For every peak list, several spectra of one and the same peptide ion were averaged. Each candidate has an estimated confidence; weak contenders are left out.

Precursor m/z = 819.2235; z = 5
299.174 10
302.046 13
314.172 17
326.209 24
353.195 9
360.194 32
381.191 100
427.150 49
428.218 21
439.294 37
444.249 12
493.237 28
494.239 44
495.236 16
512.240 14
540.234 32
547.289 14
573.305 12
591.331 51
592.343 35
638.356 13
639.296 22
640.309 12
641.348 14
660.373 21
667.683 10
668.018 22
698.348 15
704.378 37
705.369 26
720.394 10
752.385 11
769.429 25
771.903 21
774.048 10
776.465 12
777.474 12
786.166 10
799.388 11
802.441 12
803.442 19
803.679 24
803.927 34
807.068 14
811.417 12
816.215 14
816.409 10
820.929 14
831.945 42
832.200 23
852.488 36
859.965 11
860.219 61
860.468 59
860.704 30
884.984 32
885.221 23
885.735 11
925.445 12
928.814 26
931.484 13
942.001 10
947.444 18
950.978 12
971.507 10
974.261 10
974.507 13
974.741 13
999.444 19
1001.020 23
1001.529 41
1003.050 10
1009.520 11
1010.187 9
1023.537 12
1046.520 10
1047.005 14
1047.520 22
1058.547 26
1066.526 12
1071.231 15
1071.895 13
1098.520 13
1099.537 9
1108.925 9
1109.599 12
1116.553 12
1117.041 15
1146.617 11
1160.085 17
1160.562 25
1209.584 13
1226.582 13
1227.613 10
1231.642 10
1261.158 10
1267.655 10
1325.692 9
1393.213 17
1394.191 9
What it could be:
1) E(pyro)SEDLVLIALN(deam)KPVGIVSTTEDGERDNIVDFVNHSKR: 45%
2) E(pyro)SEDLVLIALNKPVGIVSTTEDGERDN(deam)IVDFVNHSKR: 40%
Too few site-determining ions to place the modification firmly.
Annotated peaks, assuming the first: {"y25+++": 928.814, "y20++": 1160.085, "y29+++": 1071.231, "y19++ M+1": 1117.041, "y5": 641.348, "y21++": 1209.584, "y19++": 1116.553, "y16++": 950.978, "y7++": 444.249, "y31+++": 1146.617, "y26+++": 971.507, "y30+++": 1108.925}

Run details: The sample is from Escherichia coli. Fragmented using HCD.